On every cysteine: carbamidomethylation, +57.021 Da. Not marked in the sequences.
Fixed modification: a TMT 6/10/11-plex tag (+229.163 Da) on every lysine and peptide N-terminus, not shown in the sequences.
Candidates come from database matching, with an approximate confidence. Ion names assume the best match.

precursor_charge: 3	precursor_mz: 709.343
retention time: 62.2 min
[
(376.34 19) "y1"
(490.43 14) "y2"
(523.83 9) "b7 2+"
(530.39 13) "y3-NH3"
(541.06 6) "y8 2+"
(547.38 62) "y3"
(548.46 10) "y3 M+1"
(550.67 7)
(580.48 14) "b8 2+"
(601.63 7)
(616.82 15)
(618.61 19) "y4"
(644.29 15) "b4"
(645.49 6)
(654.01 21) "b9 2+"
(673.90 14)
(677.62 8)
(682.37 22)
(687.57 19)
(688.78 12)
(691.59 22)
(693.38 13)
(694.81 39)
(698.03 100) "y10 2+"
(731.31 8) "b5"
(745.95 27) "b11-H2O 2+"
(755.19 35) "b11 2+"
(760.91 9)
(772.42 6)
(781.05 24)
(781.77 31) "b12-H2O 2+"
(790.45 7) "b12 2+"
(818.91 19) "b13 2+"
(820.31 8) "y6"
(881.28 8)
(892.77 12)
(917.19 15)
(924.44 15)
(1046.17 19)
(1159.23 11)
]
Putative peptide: NNGESWELM(+15.99)DSAGNK
Match confidence: 99%
PTMs: oxidation on M9
Formula: C83[13C]8H142N22[15N]2O32S
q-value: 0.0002
Protein: Periplakin (PPL, O60437)
Residues: 428-442
Protein's organism: Homo sapiens
Residues whose order the peaks leave open: N1-E4, W6-E7, D10-S11

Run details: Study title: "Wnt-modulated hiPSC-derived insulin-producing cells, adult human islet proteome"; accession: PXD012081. Species sampled: Homo sapiens. The sample: run type: fraction series; material: hiPSC-derived pancreatic endocrine cells and adult pancreatic islets (mixed in TMT pool); extract: basic pH reversed-phase peptide fraction. Protein digestion was performed with trypsin. Spectra were acquired by CID fragmentation; the instrument was Orbitrap Fusion. Fragment m/z values are accurate only to about 0.5.